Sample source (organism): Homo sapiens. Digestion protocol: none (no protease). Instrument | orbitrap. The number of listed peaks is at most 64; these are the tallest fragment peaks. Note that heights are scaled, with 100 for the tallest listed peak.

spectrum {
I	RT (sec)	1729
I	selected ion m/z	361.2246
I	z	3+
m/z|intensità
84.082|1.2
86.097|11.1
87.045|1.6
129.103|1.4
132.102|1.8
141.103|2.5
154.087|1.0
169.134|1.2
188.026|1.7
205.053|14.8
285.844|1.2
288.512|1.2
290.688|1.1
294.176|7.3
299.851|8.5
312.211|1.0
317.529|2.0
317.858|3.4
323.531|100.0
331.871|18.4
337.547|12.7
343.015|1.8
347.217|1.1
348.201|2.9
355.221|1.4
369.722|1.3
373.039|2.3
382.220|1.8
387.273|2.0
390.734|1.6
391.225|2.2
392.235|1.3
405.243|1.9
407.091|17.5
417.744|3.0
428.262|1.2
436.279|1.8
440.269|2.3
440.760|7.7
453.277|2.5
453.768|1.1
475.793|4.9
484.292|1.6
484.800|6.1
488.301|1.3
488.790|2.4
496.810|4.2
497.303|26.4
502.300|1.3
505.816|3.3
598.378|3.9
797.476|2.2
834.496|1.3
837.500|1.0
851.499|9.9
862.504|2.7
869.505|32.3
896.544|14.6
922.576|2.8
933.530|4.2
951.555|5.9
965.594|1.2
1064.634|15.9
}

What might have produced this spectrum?
APVRRDRVL, probability 98%

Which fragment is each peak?
immonium L/I (86.097), y1+ (132.102), a2+ (141.103), b5++ (290.688), y8+++ (337.547), b6++ (348.201), prec-H2O+++ (355.221), y3+ (387.273), b7-NH3++ (417.744), y4-H2O+ (484.292), y8-H2O++ (496.810), y8-NH3++ (497.303), y4+ (502.300), y8++ (505.816), y6-NH3+ (797.476), b7+ (851.499), y7-NH3+ (896.544)